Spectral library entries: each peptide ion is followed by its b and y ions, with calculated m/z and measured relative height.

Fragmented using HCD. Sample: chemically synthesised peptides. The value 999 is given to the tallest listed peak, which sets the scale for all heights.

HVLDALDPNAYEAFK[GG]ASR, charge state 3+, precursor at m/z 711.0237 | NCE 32
175.119 = 260 (y1)
237.135 = 260 (b2)
262.151 = 90 (y2)
325.187 = 80 (b6++)
333.188 = 200 (y3)
465.246 = 130 (b4)
523.767 = 170 (b10++)
536.283 = 210 (b5)
575.326 = 180 (y4)
649.367 = 210 (b6)
684.339 = 170 (y11++)
722.394 = 360 (y5)
764.394 = 999 (b7)
793.432 = 539 (y6)
922.474 = 589 (y7)
975.489 = 160 (b9)
1046.526 = 230 (b10)
1085.537 = 410 (y8)
1156.575 = 200 (y9)
1270.617 = 90 (y10)
1367.670 = 70 (y11)

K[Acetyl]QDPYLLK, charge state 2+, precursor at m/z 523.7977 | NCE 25
147.113 = 310 (y1)
260.197 = 280 (y2)
299.171 = 559 (b2)
373.281 = 100 (y3)
394.203 = 20 (b6++)
414.198 = 470 (b3)
536.344 = 30 (y4)
633.397 = 749 (y5)
674.314 = 90 (b5)
748.424 = 999 (y6)
787.398 = 280 (b6)
876.483 = 210 (y7)
900.483 = 240 (b7)

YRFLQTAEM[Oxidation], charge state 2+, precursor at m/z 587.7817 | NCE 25
166.053 = 969 (y1)
295.096 = 390 (y2)
320.172 = 70 (b2)
354.695 = 10 (b5++)
366.133 = 180 (y3)
405.219 = 30 (b6++)
440.737 = 30 (b7++)
467.181 = 270 (y4)
467.240 = 20 (b3)
505.259 = 50 (b8++)
580.324 = 240 (b4)
595.239 = 80 (y5)
708.383 = 559 (b5)
809.430 = 380 (b6)
855.392 = 40 (y7)
880.468 = 819 (b7)
1009.510 = 999 (b8)

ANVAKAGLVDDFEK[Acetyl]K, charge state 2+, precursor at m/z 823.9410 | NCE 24
147.113 = 130 (y1)
186.087 = 290 (b2)
285.156 = 629 (b3)
317.218 = 529 (y2)
356.193 = 440 (b4)
555.325 = 529 (b6)
593.329 = 280 (y4)
646.348 = 130 (y11++)
681.867 = 160 (y12++)
708.356 = 170 (y5)
731.401 = 170 (y13++)
922.452 = 290 (y7)
939.526 = 140 (b10)
1035.536 = 130 (y8)
1054.553 = 140 (b11)
1092.557 = 799 (y9)
1163.594 = 999 (y10)
1291.689 = 310 (y11)
1330.664 = 340 (b13)
1500.769 = 140 (b14)

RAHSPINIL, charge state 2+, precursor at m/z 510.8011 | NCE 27
132.102 = 10 (y1)
245.186 = 60 (y2)
275.148 = 10 (b5++)
331.690 = 100 (b6++)
359.229 = 10 (y3)
365.204 = 40 (b3)
388.712 = 999 (b7++)
445.254 = 320 (b8++)
452.236 = 80 (b4)
569.366 = 20 (y5)
662.373 = 120 (b6)
776.416 = 300 (b7)
889.500 = 20 (b8)

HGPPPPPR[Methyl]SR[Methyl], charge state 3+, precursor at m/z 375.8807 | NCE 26
189.135 = 20 (y1)
195.088 = 480 (b2)
243.627 = 30 (b5++)
292.140 = 20 (b3)
320.698 = 30 (y5++)
369.224 = 280 (y6++)
389.193 = 60 (b4)
417.751 = 539 (y7++)
466.277 = 759 (y8++)
494.788 = 999 (y9++)
543.336 = 10 (y4)
640.389 = 40 (y5)
737.442 = 180 (y6)
834.494 = 80 (y7)

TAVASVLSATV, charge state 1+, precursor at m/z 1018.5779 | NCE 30
173.092 = 200 (b2)
219.134 = 175 (y2)
272.160 = 999 (b3)
343.198 = 549 (b4)
430.230 = 824 (b5)
529.298 = 899 (b6)
642.382 = 575 (b7)
729.414 = 350 (b8)

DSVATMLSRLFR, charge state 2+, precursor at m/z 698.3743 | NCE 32
175.119 = 100 (y1)
203.066 = 20 (b2)
302.135 = 30 (b3)
322.187 = 10 (y2)
373.172 = 20 (b4)
435.271 = 20 (y3)
512.292 = 10 (y8++)
547.811 = 30 (y9++)
597.345 = 10 (y10++)
640.861 = 999 (y11++)
678.405 = 10 (y5)
791.489 = 10 (y6)
922.529 = 10 (y7)
961.477 = 10 (b9)
1023.577 = 20 (y8)
1074.561 = 10 (b10)
1094.614 = 20 (y9)
1221.630 = 50 (b11)

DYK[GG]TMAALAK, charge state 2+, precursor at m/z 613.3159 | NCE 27
147.113 = 90 (y1)
218.150 = 160 (y2)
279.098 = 50 (b2)
331.234 = 90 (y3)
402.271 = 100 (y4)
473.308 = 120 (y5)
474.271 = 539 (y8++)
521.235 = 470 (b3)
555.802 = 290 (y9++)
604.349 = 270 (y6)
622.283 = 50 (b4)
705.396 = 999 (y7)
753.324 = 20 (b5)
824.361 = 30 (b6)
895.398 = 50 (b7)
947.534 = 310 (y8)
1008.482 = 30 (b8)
1079.519 = 30 (b9)

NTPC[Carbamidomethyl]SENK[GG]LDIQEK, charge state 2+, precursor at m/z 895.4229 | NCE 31
147.113 = 30 (y1)
216.098 = 70 (b2)
276.155 = 60 (y2)
404.214 = 80 (y3)
517.298 = 100 (y4)
632.325 = 90 (y5)
739.351 = 40 (y11++)
745.409 = 60 (y6)
787.878 = 999 (y12++)
838.401 = 80 (y13++)
987.547 = 30 (y7)
1101.590 = 70 (y8)
1230.632 = 30 (y9)
1317.664 = 80 (y10)
1477.695 = 20 (y11)
1574.748 = 110 (y12)

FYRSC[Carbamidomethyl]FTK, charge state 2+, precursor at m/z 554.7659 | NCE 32
147.113 = 200 (y1)
248.160 = 140 (y2)
357.655 = 30 (b5++)
395.229 = 30 (y3)
467.240 = 40 (b3)
481.232 = 40 (y7++)
481.713 = 40 (b7++)
555.260 = 999 (y4)
642.292 = 40 (y5)
714.303 = 160 (b5)
798.393 = 40 (y6)
861.371 = 220 (b6)
961.456 = 30 (y7)
962.419 = 190 (b7)

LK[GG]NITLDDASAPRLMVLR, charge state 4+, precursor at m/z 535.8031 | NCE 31
175.119 = 60 (y1)
342.706 = 80 (b5++)
356.229 = 30 (b2)
442.779 = 80 (y7++)
470.272 = 90 (b3)
478.297 = 80 (y8++)
521.813 = 350 (y9++)
557.332 = 380 (y10++)
583.356 = 150 (b4)
614.845 = 500 (y11++)
672.359 = 999 (y12++)
677.354 = 20 (b12++)
684.404 = 160 (b5)
728.901 = 500 (y13++)
779.424 = 80 (y14++)
797.488 = 20 (b6)

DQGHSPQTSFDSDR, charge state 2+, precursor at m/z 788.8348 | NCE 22
438.173 = 333 (b4)
525.205 = 666 (b5)
667.292 = 333 (y12++)
731.321 = 999 (y13++)
1052.464 = 999 (y9)
1139.496 = 333 (y10)

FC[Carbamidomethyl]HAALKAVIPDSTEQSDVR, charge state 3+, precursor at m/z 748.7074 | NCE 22
274.187 = 222 (y2)
308.106 = 74 (b2)
445.165 = 74 (b3)
450.231 = 74 (b8++)
499.766 = 296 (b9++)
516.202 = 37 (b4)
556.308 = 740 (b10++)
567.257 = 962 (y10++)
587.240 = 37 (b5)
604.305 = 74 (y5)
623.799 = 148 (y11++)
662.348 = 37 (b12++)
700.324 = 148 (b6)
733.348 = 74 (y6)
828.419 = 74 (b7)
834.395 = 74 (y7)
864.960 = 74 (y16++)
900.479 = 111 (y17++)
921.427 = 111 (y8)
969.008 = 148 (y18++)
985.967 = 111 (b18++)
998.524 = 185 (b9)
1036.454 = 74 (y9)
1111.608 = 444 (b10)
1133.507 = 999 (y10)
1246.591 = 74 (y11)